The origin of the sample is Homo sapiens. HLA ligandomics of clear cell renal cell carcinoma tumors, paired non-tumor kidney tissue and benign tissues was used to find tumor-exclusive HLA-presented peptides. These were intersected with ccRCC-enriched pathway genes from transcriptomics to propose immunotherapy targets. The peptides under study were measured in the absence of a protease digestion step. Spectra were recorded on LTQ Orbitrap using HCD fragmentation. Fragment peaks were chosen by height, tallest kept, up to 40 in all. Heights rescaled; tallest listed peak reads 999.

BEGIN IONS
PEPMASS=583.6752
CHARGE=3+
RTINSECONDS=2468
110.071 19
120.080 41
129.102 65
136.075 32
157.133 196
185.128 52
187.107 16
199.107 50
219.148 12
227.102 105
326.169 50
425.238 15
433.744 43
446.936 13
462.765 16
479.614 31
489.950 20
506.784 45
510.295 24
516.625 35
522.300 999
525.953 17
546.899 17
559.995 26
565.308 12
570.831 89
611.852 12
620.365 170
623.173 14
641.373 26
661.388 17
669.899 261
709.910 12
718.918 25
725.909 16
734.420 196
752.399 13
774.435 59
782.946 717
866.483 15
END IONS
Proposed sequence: ALPEVVKSQRPLQRQ
Assignment confidence: 99%
Other possibilities: -
Chemical formula: C76H133N25O22; Calculated mass: 1748.0057 Da; Explained intensity: 88%; Bond coverage: 8 of 14; Protein match: Olfactomedin-like protein 2B (OLFML2B, Q68BL8); Residues: 268-282; Observed mass: 1748.004 Da
Fragment ions:
157.133 → a2
185.128 → b2
199.107 → PE-CO internal
227.102 → PE internal
326.169 → PEV internal
425.238 → PEVV internal
489.950 → y12 3+
506.784 → y8 2+
510.295 → b5
522.300 → y13 3+
559.995 → y14 3+
570.831 → y9 2+
611.852 → y10-NH3 2+
620.365 → y10 2+
641.373 → y5
661.388 → y11-NH3 2+
669.899 → y11 2+
725.909 → y12-NH3 2+
734.420 → y12 2+
774.435 → y13-NH3 2+
782.946 → y13 2+